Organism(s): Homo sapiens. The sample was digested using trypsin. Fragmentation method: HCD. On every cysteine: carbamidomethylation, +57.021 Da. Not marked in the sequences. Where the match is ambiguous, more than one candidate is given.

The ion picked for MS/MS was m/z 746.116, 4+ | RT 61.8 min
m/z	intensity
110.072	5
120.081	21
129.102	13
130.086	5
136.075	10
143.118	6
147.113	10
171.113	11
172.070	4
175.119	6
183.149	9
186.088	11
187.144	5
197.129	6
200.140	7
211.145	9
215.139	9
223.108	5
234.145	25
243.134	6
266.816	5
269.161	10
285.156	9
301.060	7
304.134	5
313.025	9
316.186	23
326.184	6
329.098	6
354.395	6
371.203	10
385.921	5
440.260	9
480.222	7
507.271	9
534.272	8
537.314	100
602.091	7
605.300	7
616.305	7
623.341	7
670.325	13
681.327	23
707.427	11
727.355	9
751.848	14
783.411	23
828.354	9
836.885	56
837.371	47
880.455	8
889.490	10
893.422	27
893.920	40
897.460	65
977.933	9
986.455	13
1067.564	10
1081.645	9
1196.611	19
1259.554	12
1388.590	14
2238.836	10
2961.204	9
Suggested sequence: VAAAHGYLNLGQIGNLEDYYHFYHSK at M+1 (0.55); VAAAHGYLNLGQ[+0.9840]IGNLEDYYHFYHSK (0.35)
From protein: Proprotein convertase subtilisin/kexin type 6 (PCSK6, P29122)
Residues: 88-113
Measured neutral mass: 2980.435 Da (M+1 peak)
Peak labels for the leading candidate:
- b9, 897.460
- y13(2+), 836.885
- y14(2+) M+1, 893.920
- y14(2+), 893.422
- y2, 234.145
- b8, 783.411
- y5, 681.327
- immonium F, 120.081
- y10, 1388.590
- y1-H2O, 129.102
- b7, 670.325
- y9, 1259.554
- b2, 171.113
- int GQ, 186.088
- y3, 371.203
- y1, 147.113
- b11, 1067.564
- immonium Y, 136.075
- y13-NH3(2+), 828.354
- b6, 507.271
- int NLG, 285.156
- int LE-CO, 215.139
- y4, 534.272
- a2, 143.118
- int LE, 243.134
- immonium H, 110.072
- y1-NH3, 130.086
- int GN, 172.070